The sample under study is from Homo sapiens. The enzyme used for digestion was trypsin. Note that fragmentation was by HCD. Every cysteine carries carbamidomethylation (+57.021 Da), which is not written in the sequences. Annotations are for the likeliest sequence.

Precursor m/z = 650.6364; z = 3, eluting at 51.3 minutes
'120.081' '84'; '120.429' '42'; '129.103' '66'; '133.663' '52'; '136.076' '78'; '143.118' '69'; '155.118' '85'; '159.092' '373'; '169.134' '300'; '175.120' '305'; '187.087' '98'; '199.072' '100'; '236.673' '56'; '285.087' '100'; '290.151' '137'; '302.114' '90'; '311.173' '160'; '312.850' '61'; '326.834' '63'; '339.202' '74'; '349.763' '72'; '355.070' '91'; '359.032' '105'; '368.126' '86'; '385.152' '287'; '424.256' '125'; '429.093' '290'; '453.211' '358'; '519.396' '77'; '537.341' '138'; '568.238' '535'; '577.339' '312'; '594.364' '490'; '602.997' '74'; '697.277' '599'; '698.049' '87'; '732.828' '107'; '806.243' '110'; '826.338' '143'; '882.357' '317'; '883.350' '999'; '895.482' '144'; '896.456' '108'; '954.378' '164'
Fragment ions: 175.120 = y(1) +R, 290.151 = y(2) +D, 453.211 = y(3) +Y, 568.238 = y(4) +D, 697.277 = y(5) +E, 883.350 = y(7) +GQ[+0.9840], 954.378 = y(8) +A, 311.173 = b(3) +PVN, 424.256 = b(4) +L, 594.364 = b(6) +GL, 895.482 = b(8) +WD, 577.339 = b(6)-NH3, 169.134 = a(2), 302.114 = internal WD, 136.076 = immonium Y, 159.092 = immonium W
Top hit: PVNLGLWDTAGQ[+0.9840]EDYDR (high)
Modified residues: deamidation on Q12
Elemental formula: C85H124N22O31
Calculated monoisotopic mass: 1948.8803 Da
Error: +3.6 ppm
Bond coverage: 11 of 16
Neutral mass: 1948.887 Da